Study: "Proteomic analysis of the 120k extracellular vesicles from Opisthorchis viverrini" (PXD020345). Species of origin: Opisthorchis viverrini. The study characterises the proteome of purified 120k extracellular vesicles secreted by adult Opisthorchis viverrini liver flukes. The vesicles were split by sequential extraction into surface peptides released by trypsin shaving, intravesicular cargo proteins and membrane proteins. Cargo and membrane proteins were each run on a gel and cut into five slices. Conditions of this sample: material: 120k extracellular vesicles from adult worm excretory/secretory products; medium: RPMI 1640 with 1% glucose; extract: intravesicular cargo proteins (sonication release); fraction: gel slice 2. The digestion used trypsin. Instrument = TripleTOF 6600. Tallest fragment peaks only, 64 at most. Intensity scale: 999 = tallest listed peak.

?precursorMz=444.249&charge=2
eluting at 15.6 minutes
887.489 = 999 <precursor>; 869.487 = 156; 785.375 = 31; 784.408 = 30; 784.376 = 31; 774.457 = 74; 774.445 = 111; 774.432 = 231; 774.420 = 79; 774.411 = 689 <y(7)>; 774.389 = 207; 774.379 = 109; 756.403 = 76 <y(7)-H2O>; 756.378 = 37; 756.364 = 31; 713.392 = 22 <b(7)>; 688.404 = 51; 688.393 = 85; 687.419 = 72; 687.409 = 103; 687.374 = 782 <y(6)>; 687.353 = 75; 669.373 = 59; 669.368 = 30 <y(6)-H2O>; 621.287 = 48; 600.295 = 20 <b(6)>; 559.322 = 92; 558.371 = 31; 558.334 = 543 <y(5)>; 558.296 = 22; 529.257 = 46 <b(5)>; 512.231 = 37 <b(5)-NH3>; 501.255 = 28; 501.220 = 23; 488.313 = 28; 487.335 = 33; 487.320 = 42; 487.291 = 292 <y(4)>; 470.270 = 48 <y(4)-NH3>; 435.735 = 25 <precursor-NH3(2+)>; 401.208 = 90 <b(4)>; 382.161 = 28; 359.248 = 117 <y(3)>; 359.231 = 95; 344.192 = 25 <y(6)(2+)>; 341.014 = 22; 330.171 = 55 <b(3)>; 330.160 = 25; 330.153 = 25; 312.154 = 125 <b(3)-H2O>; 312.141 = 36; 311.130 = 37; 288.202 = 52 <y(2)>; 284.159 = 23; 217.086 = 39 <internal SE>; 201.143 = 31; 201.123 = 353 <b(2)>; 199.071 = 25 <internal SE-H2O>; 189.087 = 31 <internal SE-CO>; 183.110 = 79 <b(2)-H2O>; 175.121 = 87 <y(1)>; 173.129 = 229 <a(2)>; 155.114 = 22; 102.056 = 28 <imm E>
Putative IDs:
1. LSEAQALR (confident)
Elemental formula: C37H66N12O13
Protein match: Gamma-glutamyltranspeptidase (T265_09223, A0A075A5Q4)
Order not fixed by the main ion series: none